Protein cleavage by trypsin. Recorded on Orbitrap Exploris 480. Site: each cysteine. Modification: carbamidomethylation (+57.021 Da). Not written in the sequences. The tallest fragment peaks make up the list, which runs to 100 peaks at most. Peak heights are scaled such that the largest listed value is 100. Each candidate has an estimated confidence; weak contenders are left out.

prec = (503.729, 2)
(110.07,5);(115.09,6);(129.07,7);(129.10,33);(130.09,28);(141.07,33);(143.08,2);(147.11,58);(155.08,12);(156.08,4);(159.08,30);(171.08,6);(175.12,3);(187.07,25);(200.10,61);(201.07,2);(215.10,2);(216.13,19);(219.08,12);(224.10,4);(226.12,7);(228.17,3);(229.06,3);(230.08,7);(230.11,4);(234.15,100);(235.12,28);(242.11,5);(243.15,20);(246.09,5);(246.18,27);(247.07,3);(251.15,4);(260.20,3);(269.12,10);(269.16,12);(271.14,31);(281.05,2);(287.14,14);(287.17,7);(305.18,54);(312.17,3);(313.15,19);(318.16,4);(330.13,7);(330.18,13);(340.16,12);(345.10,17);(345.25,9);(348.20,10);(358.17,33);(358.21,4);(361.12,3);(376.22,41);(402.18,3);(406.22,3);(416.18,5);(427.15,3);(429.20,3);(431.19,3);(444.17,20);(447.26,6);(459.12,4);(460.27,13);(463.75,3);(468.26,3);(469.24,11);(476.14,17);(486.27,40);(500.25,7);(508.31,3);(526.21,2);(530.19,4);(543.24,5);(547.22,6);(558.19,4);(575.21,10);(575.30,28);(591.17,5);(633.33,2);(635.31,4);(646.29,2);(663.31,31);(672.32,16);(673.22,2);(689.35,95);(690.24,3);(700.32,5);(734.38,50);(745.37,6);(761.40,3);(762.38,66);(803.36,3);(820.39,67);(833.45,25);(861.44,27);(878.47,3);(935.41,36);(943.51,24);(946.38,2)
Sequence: ADMNDDVVK (0.99)
PTMs: none
Calculated monoisotopic mass: 1005.4437 Da
Intensity explained: 35%
Residues the ladder does not order: none
Peak labels:
147.11	y1
246.18	y2
345.25	y3
460.27	y4
575.30	y5
689.35	y6
820.39	y7
935.41	y8
187.07	b2
129.10	y1-18
130.09	y1-17
228.17	y2-18
672.32	y6-17
803.36	y7-17
402.18	y7-17(2+)
159.08	a2
330.13	internal DDV
345.10	internal NDD
361.12	internal DMN
429.20	internal DDVV
444.17	internal NDDV
476.14	internal DMND